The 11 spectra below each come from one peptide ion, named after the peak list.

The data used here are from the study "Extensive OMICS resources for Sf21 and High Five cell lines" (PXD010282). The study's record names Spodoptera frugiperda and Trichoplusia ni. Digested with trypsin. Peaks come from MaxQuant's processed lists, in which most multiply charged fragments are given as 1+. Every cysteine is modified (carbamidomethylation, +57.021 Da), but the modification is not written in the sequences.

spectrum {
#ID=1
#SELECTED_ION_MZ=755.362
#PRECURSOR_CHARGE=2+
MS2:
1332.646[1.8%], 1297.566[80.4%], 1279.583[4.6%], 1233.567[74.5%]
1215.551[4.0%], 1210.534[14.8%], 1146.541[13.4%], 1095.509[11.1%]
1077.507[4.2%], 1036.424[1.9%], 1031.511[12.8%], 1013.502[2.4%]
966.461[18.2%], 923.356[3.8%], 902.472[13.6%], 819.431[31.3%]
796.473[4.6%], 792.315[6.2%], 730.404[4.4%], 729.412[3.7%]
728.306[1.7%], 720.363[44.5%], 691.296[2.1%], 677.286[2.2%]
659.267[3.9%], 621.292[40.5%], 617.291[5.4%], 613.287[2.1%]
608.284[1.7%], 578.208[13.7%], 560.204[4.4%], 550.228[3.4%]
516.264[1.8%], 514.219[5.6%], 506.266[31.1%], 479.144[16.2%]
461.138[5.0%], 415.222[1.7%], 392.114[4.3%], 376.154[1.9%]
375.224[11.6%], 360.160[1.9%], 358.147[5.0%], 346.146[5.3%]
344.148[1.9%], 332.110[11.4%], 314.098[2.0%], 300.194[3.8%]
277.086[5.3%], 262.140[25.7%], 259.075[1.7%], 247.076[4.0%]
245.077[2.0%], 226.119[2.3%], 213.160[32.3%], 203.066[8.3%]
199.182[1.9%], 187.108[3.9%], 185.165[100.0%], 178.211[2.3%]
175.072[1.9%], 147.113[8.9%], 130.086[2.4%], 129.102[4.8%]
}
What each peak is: {"147.113": "y(1)", "262.140": "y(2)", "375.224": "y(3)", "506.266": "y(4)", "621.292": "y(5)", "720.363": "y(6)", "819.431": "y(7)", "966.461": "y(8)", "1095.509": "y(9)", "1210.534": "y(10)", "1297.566": "y(11)", "213.160": "b(2)", "300.194": "b(3)", "415.222": "b(4)", "691.296": "b(6)", "129.102": "y(1)-H2O", "130.086": "y(1)-NH3", "902.472": "y(8)-CH4SO", "1031.511": "y(9)-CH4SO", "1146.541": "y(10)-CH4SO", "1233.567": "y(11)-CH4SO", "185.165": "a(2)", "175.072": "int SD-CO", "187.108": "int VS", "203.066": "int SD", "245.077": "int DE", "247.076": "int DM", "259.075": "int EM(+15.99)-H2O", "277.086": "int EM(+15.99)", "314.098": "int SDE-H2O", "332.110": "int SDE", "346.146": "int VDM", "360.160": "int DMI", "376.154": "int EM(+15.99)V", "392.114": "int DEM(+15.99)", "479.144": "int SDEM(+15.99)"}
Call: LVSDEM(+15.99)VVDMIDK
ID confidence: 0.99
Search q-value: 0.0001
Measured neutral mass: 1508.709 Da

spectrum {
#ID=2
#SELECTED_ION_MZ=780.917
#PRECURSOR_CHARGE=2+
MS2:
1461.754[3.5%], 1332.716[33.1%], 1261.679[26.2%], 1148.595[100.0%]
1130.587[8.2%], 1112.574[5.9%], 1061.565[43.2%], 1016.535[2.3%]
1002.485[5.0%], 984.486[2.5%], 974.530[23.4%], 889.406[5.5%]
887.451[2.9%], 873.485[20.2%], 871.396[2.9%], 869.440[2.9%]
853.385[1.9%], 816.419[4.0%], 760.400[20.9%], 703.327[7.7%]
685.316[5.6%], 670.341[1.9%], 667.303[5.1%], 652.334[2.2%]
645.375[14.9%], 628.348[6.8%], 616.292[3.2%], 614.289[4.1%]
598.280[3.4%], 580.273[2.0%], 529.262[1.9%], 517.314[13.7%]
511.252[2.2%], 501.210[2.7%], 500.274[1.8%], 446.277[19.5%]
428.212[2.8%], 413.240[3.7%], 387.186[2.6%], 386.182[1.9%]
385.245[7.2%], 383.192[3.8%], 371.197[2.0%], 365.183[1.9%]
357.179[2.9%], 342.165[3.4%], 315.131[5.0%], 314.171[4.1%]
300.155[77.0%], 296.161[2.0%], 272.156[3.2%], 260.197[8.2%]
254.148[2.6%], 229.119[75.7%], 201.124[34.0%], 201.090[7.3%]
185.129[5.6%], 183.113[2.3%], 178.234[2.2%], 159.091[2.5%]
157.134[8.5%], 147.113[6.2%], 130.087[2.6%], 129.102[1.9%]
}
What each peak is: {"147.113": "y(1)", "260.197": "y(2)", "446.277": "y(3)", "517.314": "y(4)", "645.375": "y(5)", "760.400": "y(6)", "873.485": "y(7)", "974.530": "y(8)", "1061.565": "y(9)", "1148.595": "y(10)", "1261.679": "y(11)", "1332.716": "y(12)", "1461.754": "y(13)", "229.119": "b(2)", "300.155": "b(3)", "413.240": "b(4)", "500.274": "b(5)", "129.102": "y(1)-H2O", "130.087": "y(1)-NH3", "628.348": "y(5)-NH3", "1130.587": "y(10)-H2O", "670.341": "b(7)-H2O", "201.124": "a(2)", "385.245": "a(4)", "157.134": "int AL-CO", "185.129": "int AL", "296.161": "int EAL-H2O", "314.171": "int EAL", "315.131": "int DQA", "357.179": "int LDQ", "386.182": "int QAW", "428.212": "int LDQA", "501.210": "int DQAW", "159.091": "Imm-W"}
Call: VEALSSTLDQAWLK
ID confidence: 0.99
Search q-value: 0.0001
Measured neutral mass: 1559.819 Da

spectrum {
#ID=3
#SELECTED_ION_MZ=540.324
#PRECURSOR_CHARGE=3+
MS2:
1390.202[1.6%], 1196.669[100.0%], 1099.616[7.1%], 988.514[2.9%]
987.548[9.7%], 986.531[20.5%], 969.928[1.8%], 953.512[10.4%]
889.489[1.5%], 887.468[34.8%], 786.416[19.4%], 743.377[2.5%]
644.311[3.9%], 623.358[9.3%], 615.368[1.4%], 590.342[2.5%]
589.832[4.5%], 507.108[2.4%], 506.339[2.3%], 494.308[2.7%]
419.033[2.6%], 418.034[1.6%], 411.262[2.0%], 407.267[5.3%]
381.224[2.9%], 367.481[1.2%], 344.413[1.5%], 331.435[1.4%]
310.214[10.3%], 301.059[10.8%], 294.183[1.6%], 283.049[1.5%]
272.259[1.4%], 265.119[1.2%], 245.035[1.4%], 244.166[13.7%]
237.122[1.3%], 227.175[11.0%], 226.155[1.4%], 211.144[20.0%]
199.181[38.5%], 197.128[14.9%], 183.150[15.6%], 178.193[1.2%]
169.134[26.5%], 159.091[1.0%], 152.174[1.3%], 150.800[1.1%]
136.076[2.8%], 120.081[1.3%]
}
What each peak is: {"244.166": "y(2)", "381.224": "y(3)", "494.308": "y(4)", "623.358": "y(5)", "786.416": "y(6)", "887.468": "y(7)", "986.531": "y(8)", "1099.616": "y(9)", "1196.669": "y(10)", "227.175": "b(2)", "226.155": "y(2)-H2O", "589.832": "y(10)-H2O++", "199.181": "a(2)", "169.134": "int PV-CO", "183.150": "int LP-CO", "197.128": "int PV", "211.144": "int LP", "237.122": "int TY-CO", "265.119": "int TY", "294.183": "int PVP", "310.214": "int LPV", "407.267": "int LPVP", "411.262": "int PLVT", "136.076": "Imm-Y"}
Call: LLPVPLVTYELHPK
ID confidence: 0.99
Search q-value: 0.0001
Measured neutral mass: 1617.950 Da

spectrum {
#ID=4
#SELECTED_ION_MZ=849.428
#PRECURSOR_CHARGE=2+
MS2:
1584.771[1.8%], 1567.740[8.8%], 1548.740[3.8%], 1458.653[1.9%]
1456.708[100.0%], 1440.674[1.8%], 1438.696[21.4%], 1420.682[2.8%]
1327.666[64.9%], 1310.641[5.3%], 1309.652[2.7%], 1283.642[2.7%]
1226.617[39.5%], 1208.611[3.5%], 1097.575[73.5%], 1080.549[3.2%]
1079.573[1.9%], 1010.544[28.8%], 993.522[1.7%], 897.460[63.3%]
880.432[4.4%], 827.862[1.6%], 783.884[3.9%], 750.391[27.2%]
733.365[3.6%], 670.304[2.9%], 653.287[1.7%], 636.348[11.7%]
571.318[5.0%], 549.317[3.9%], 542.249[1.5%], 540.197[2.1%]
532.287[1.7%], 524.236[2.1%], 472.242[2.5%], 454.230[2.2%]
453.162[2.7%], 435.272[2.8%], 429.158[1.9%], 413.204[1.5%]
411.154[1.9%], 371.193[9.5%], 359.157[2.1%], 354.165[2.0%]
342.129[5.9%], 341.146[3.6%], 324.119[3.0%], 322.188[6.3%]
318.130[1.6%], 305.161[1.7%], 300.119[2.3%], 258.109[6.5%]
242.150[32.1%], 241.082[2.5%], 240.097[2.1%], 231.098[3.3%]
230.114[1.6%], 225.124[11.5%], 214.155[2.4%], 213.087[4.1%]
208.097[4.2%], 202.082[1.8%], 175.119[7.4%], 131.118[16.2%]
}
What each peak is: {"175.119": "y(1)", "322.188": "y(2)", "435.272": "y(3)", "549.317": "y(4)", "636.348": "y(5)", "750.391": "y(6)", "897.460": "y(7)", "1010.544": "y(8)", "1097.575": "y(9)", "1226.617": "y(10)", "1327.666": "y(11)", "1456.708": "y(12)", "1584.771": "y(13)", "242.150": "b(2)", "371.193": "b(3)", "472.242": "b(4)", "305.161": "y(2)-NH3", "532.287": "y(4)-NH3", "733.365": "y(6)-NH3", "880.432": "y(7)-NH3", "993.522": "y(8)-NH3", "1079.573": "y(9)-H2O", "1080.549": "y(9)-NH3", "1208.611": "y(10)-H2O", "1309.652": "y(11)-H2O", "1310.641": "y(11)-NH3", "1438.696": "y(12)-H2O", "1567.740": "y(13)-NH3", "783.884": "y(13)-H2O++", "225.124": "b(2)-NH3", "354.165": "b(3)-NH3", "454.230": "b(4)-H2O", "670.304": "b(6)-H2O", "214.155": "a(2)", "202.082": "int NS", "213.087": "int ET-H2O", "230.114": "int QE-CO", "231.098": "int ET", "240.097": "int QE-H2O", "258.109": "int QE", "300.119": "int TES-H2O", "318.130": "int TES", "341.146": "int QET-H2O", "359.157": "int QET"}
Call: LQETESLFNSNLFR
ID confidence: 0.99
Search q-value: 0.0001
Measured neutral mass: 1696.841 Da

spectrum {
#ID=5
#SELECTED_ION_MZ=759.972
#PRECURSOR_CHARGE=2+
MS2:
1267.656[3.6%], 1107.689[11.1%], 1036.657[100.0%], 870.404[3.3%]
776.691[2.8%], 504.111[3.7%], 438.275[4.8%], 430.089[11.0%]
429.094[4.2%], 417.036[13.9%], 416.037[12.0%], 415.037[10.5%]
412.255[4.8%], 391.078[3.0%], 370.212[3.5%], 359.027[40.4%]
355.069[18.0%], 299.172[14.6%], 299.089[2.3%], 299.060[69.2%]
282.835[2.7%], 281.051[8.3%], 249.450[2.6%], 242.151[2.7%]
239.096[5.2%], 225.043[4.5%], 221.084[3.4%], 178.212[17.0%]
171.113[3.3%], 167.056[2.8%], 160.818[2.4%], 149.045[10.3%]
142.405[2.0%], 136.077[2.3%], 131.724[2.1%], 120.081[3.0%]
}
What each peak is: {"1036.657": "y(10)", "1107.689": "y(11)", "171.113": "b(2)", "299.172": "b(3)", "412.255": "b(4)"}
Call: GLQLAPSAALLVLPR
ID confidence: 0.90
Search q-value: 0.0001
Measured neutral mass: 1517.929 Da

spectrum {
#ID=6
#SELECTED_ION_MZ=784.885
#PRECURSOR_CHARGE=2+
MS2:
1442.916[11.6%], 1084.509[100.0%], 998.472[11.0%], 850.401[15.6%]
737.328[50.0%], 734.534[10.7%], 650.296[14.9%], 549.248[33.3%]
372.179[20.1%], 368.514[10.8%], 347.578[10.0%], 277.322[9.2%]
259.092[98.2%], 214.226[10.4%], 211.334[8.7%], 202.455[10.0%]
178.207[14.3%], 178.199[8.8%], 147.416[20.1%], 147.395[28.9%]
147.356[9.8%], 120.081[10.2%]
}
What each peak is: {"549.248": "y(4)", "650.296": "y(5)", "737.328": "y(6)", "1084.509": "y(9)", "259.092": "b(2)", "372.179": "b(3)", "120.081": "Imm-F"}
Call: EEIISFISTCQNK
ID confidence: 0.99
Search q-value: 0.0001
Measured neutral mass: 1567.755 Da

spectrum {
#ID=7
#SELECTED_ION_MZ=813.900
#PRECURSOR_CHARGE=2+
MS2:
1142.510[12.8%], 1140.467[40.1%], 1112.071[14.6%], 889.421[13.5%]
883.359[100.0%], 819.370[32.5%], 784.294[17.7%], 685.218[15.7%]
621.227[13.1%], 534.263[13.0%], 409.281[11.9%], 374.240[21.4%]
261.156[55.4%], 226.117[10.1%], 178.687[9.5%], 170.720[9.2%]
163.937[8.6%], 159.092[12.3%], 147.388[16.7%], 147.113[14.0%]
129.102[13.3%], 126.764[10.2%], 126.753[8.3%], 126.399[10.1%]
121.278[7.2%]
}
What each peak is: {"147.113": "y(1)", "261.156": "y(2)", "374.240": "y(3)", "685.218": "b(5)", "784.294": "b(6)", "883.359": "b(7)", "1140.467": "b(9)", "129.102": "y(1)-H2O", "621.227": "b(5)-CH4SO", "159.092": "Imm-W"}
Call: (+42.01)-M(+15.99)QHDDVVWAIINK
ID confidence: 0.99
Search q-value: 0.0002
Measured neutral mass: 1625.785 Da

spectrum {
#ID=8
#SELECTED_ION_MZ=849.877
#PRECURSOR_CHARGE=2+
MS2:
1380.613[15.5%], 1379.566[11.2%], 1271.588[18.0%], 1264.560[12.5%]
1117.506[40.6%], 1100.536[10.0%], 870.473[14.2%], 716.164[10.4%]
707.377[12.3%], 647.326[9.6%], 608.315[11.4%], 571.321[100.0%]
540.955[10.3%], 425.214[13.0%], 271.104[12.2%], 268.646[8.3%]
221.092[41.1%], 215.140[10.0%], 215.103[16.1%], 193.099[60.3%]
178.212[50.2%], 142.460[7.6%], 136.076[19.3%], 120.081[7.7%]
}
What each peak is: {"707.377": "y(6)", "1117.506": "y(9)", "1264.560": "y(10)", "221.092": "b(2)", "193.099": "a(2)", "120.081": "Imm-F", "136.076": "Imm-Y"}
Call: GYVDFSCYFENVAK
ID confidence: 0.90
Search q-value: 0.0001
Measured neutral mass: 1697.739 Da

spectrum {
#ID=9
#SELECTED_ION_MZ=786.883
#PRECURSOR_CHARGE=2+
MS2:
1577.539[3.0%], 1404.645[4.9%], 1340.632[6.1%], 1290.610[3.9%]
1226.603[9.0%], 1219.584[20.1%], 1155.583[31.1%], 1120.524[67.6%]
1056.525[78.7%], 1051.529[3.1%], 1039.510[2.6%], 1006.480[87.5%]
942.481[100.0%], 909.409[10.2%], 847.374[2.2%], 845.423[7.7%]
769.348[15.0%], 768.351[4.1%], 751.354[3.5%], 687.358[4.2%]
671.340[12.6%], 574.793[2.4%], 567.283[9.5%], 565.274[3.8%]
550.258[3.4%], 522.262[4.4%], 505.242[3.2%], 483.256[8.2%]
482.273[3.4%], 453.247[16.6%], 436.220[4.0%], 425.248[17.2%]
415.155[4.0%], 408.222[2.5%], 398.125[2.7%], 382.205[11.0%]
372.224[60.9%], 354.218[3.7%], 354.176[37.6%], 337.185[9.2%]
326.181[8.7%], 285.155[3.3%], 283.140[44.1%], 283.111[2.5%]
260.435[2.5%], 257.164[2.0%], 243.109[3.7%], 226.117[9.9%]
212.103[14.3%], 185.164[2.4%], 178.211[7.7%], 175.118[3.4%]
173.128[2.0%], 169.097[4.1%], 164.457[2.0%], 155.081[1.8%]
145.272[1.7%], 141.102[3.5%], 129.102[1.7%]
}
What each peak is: {"175.118": "y(1)", "565.274": "y(5)", "751.354": "y(6)", "909.409": "y(8)", "1006.480": "y(9)", "1120.524": "y(10)", "1219.584": "y(11)", "1290.610": "y(12)", "1404.645": "y(13)", "169.097": "b(2)", "283.140": "b(3)", "354.176": "b(4)", "453.247": "b(5)", "567.283": "b(6)", "257.164": "y(2)-NH3", "687.358": "y(6)-CH4SO", "845.423": "y(8)-CH4SO", "942.481": "y(9)-CH4SO", "1056.525": "y(10)-CH4SO", "1155.583": "y(11)-CH4SO", "436.220": "b(5)-NH3", "550.258": "b(6)-NH3", "141.102": "a(2)", "326.181": "a(4)", "425.248": "a(5)", "155.081": "int PG", "212.103": "int PN", "285.155": "int NAV", "382.205": "int PNAV"}
Call: APNAVNPGTWSGM(+15.99)VR
ID confidence: 0.99
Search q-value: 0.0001
Measured neutral mass: 1571.751 Da

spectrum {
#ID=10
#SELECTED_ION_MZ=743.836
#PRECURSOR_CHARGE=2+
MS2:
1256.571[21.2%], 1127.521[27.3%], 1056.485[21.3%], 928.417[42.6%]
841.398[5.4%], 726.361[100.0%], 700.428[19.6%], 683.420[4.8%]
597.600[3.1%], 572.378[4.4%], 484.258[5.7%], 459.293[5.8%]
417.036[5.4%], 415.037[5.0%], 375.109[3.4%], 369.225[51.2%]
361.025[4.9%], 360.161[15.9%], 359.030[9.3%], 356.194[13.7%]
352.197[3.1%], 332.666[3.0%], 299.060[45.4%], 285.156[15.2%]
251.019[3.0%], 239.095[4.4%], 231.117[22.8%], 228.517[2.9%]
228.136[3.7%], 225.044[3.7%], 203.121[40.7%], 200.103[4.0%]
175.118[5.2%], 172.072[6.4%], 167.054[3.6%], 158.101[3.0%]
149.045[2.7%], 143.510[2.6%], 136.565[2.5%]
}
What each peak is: {"175.118": "y(1)", "369.225": "y(3)", "726.361": "y(6)", "841.398": "y(7)", "928.417": "y(8)", "1056.485": "y(9)", "1127.521": "y(10)", "1256.571": "y(11)", "231.117": "b(2)", "360.161": "b(3)", "352.197": "y(3)-NH3", "203.121": "a(2)", "200.103": "int AQ"}
Call: MVEAQSDPMEPPR
ID confidence: 0.99
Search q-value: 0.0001
Measured neutral mass: 1485.657 Da

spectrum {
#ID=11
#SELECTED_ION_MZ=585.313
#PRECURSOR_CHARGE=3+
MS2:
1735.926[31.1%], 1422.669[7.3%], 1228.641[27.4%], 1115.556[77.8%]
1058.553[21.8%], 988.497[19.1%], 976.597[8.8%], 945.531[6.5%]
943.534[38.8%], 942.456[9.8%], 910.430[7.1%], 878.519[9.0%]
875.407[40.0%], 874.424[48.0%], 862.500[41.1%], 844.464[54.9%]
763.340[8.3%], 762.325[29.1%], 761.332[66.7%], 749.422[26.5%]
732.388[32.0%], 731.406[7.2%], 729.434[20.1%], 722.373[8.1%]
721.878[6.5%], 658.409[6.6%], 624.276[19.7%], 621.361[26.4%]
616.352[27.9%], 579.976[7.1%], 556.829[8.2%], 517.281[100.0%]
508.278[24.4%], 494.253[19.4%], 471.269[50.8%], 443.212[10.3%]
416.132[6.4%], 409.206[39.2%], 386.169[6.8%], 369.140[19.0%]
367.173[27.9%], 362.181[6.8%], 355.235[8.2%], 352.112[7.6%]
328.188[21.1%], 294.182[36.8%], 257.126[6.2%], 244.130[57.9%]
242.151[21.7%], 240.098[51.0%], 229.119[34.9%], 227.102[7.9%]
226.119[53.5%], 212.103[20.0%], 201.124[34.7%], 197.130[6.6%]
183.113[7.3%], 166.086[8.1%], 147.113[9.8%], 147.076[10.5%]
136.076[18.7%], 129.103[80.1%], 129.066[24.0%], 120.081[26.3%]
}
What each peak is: {"166.086": "y(1)", "294.182": "y(2)", "409.206": "y(3)", "508.278": "y(4)", "621.361": "y(5)", "749.422": "y(6)", "862.500": "y(7)", "556.829": "y(9)++", "257.126": "b(2)", "386.169": "b(3)", "731.406": "y(6)-H2O", "732.388": "y(6)-NH3", "240.098": "b(2)-NH3", "369.140": "b(3)-NH3", "624.276": "b(5)-H2O", "761.332": "b(6)-H2O", "762.325": "b(6)-NH3", "874.424": "b(7)-H2O", "875.407": "b(7)-NH3", "988.497": "b(8)-NH3", "494.253": "b(8)-H2O++", "1115.556": "b(9)-H2O", "1228.641": "b(10)-H2O", "721.878": "b(12)-H2O++", "722.373": "b(12)-NH3++", "242.151": "int LQ", "244.130": "int DK", "328.188": "int LVD", "355.235": "int ILQ", "120.081": "Imm-F"}
Call: QQEQQHILQLVDKF
ID confidence: 0.99
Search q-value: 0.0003
Measured neutral mass: 1752.917 Da